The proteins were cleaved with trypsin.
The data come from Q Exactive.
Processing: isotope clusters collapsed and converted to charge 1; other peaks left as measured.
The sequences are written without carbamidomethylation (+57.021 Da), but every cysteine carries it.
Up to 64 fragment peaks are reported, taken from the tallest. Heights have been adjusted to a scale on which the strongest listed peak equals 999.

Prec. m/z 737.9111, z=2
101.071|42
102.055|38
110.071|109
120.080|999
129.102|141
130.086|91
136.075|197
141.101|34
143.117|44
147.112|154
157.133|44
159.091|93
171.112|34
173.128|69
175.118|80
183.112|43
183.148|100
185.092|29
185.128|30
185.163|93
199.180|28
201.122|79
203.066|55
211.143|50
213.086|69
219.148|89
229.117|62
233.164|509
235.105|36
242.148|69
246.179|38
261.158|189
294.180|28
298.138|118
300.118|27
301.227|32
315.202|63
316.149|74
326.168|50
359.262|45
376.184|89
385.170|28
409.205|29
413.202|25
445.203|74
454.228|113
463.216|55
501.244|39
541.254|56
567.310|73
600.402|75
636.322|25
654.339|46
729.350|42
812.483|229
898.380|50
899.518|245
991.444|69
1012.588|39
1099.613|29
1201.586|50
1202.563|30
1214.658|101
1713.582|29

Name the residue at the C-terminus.
K, lysine.

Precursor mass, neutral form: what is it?
Multiplying (m/z − 1.00728) by 2 gives a neutral mass of 1473.808 Da.

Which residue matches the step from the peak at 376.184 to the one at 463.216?
The separation is 87.032, consistent with serine (S) at residue mass 87.032.

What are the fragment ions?
147.11 = y1 | 246.18 = y2 | 359.26 = y3 | 600.40 = y5 | 812.48 = y7 | 899.52 = y8 | 1012.59 = y9 | 1214.66 = y11 | 261.16 = b2 | 376.18 = b3 | 463.22 = b4 | 129.10 = y1-H2O | 130.09 = y1-NH3 | 445.20 = b4-H2O | 233.16 = a2 | 173.13 = int(SL-CO) | 183.11 = int(SL-H2O) | 185.09 = int(SP) | 201.12 = int(SL) | 203.07 = int(DS) | 213.09 = int(PD) | 229.12 = int(LD) | 242.15 = int(LQ) | 298.14 = int(LDS-H2O) | 300.12 = int(SPD) | 316.15 = int(LDS) | 326.17 = int(PDL) | 413.20 = int(LSPD) | 454.23 = int(PDLQ) | 567.31 = int(PDLQI) | 101.07 = immonium Q | 120.08 = immonium F

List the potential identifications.
FLDSLSPDLQIVK
ID confidence: very high

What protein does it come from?
Vacuolar protein sorting-associated protein 29 (DASC09_038910, A0AAV5QPC5, Saccharomycopsis crataegensis), residues 49 to 61.

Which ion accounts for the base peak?
m/z 120.080 corresponds to immonium F, i.e. the immonium ion of phenylalanine.